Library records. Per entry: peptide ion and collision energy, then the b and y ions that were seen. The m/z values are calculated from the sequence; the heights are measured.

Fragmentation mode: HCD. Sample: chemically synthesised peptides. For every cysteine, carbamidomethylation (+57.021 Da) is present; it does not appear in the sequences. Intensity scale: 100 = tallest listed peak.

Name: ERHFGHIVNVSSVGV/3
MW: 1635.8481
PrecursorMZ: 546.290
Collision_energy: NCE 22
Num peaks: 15
118.0863 27 y_1+
175.1077 100 y_2+
274.1761 12 y_3+
361.2082 3 y_4+
382.6830 2 b_6++
439.2250 2 b_7++
488.7592 4 b_8++
545.7807 28 b_9++
595.3149 22 b_10++
638.8309 21 b_11++
682.3469 71 b_12++
731.8811 63 b_13++
760.3918 77 b_14++
877.4427 1 b_7+
976.5112 1 b_8+

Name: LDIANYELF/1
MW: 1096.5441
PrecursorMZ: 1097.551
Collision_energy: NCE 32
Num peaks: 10
166.0863 27 y_1+
229.1183 65 b_2+
279.1703 32 y_2+
342.2024 100 b_3+
408.2129 17 y_3+
413.2395 46 b_4+
527.2824 52 b_5+
690.3457 85 b_6+
819.3883 30 b_7+
932.4724 22 b_8+

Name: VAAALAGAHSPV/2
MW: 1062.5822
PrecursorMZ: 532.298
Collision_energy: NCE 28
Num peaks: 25
118.0863 4 y_1+
171.1128 76 b_2+
215.1390 26 y_2+
242.1499 71 b_3+
302.1711 11 y_3+
313.1870 51 b_4+
376.2085 9 y_8++
411.7271 4 y_9++
426.2711 38 b_5+
439.2299 10 y_4+
473.7589 10 b_11++
482.7642 5 y_11++
497.3082 16 b_6+
510.2671 8 y_5+
554.3297 3 b_7+
567.2885 74 y_6+
625.3668 3 b_8+
638.3256 100 y_7+
751.4097 59 y_8+
762.4257 5 b_9+
822.4468 35 y_9+
849.4577 13 b_10+
893.4839 45 y_10+
946.5105 2 b_11+
964.5211 13 y_11+

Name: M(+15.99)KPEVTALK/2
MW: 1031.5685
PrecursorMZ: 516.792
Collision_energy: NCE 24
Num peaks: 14
147.1128 8 y_1+
260.1969 3 y_2+
276.1376 35 b_2+
331.2340 2 y_3+
379.2263 2 y_7++
387.1967 2 b_7++
432.2816 2 y_4+
443.2738 2 y_8++
531.3501 2 y_5+
601.3014 1 b_5+
757.4454 100 y_7+
773.3862 6 b_7+
885.5404 1 y_8+
886.4703 8 b_8+

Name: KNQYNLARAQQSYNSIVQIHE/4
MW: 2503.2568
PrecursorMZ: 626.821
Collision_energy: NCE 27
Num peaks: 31
148.0604 10 y_1+
285.1194 30 y_2+
313.1689 10 y_5++
324.6586 2 b_5++
369.7109 3 y_6++
381.2007 3 b_6++
398.2034 16 y_3+
413.2269 1 y_7++
416.7192 4 b_7++
439.2337 4 b_11+++
468.2444 5 b_12+++
494.7698 2 b_8++
526.2620 22 y_4+
530.2883 1 b_9++
560.6132 2 b_14+++
589.6238 37 b_15+++
594.3176 21 b_10++
625.3304 100 y_5+
648.3100 3 b_5+
658.3469 25 b_11++
701.8629 48 b_12++
738.4145 17 y_6+
761.3940 2 b_6+
783.3946 29 b_13++
786.4085 1 b_20+++
825.4465 17 y_7+
832.4312 3 b_7+
840.4161 24 b_14++
883.9321 33 b_15++
939.4894 13 y_8+
940.4741 13 b_16++

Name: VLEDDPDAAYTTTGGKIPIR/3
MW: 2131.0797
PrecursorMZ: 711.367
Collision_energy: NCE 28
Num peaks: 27
175.1190 4 y_1+
213.1598 46 b_2+
342.2024 6 b_3+
385.2558 22 y_3+
421.2664 2 y_8++
457.2293 3 b_4+
498.3398 6 y_4+
522.3140 4 y_10++
572.2562 7 b_5+
603.8457 9 y_11++
639.3643 10 y_12++
674.8828 14 y_13++
683.4563 3 y_6+
732.3963 8 y_14++
740.4777 10 y_7+
780.9227 100 y_15++
838.4361 22 y_16++
841.5254 9 y_8+
895.9496 45 y_17++
926.4102 2 b_9+
942.5731 10 y_9+
960.4709 84 y_18++
1017.0129 11 y_19++
1043.6207 19 y_10+
1206.6841 14 y_11+
1277.7212 8 y_12+
1348.7583 2 y_13+

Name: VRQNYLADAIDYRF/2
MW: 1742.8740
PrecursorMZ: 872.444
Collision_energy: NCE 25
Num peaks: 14
256.1768 3 b_2+
322.1874 1 y_2+
485.2507 100 y_3+
600.2776 2 y_4+
784.3988 27 y_6+
789.9048 16 b_13++
845.4628 2 b_7+
899.4258 2 y_7+
960.4897 27 b_8+
970.4629 2 y_8+
1083.5470 2 y_9+
1144.6110 2 b_10+
1259.6378 62 b_11+
1488.7118 2 y_12+

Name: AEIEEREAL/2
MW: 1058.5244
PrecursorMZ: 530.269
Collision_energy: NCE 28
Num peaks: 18
132.1019 15 y_1+
201.0870 60 b_2+
203.1390 11 y_2+
314.1711 9 b_3+
364.6823 4 b_6++
373.6876 1 y_6++
429.2036 9 b_7++
430.2296 23 y_7++
443.2137 2 b_4+
464.7222 12 b_8++
488.2827 9 y_4+
617.3253 37 y_5+
728.3574 17 b_6+
746.3679 91 y_6+
857.4000 11 b_7+
859.4520 100 y_7+
928.4371 14 b_8+
988.4946 70 y_8+

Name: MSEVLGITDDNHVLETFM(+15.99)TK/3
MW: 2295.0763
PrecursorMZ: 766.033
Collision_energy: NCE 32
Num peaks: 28
147.1128 9 y_1+
219.0798 26 b_2+
248.1605 17 y_2+
348.1224 62 b_3+
395.1959 14 y_3+
447.1908 31 b_4+
542.2643 12 y_4+
560.2748 5 b_5+
561.2866 4 y_9++
617.2963 3 b_6+
618.3081 5 y_10++
643.3120 20 y_5+
675.8215 8 y_11++
733.3350 11 y_12++
772.3546 15 y_6+
783.8589 43 y_13++
840.4009 16 y_14++
868.9116 100 y_15++
885.4387 33 y_7+
925.4537 54 y_16++
974.9879 13 y_17++
984.5070 15 y_8+
1039.5092 5 y_18++
1083.0251 8 y_19++
1121.5659 6 y_9+
1235.6089 4 y_10+
1350.6359 2 y_11+
1566.7104 4 y_13+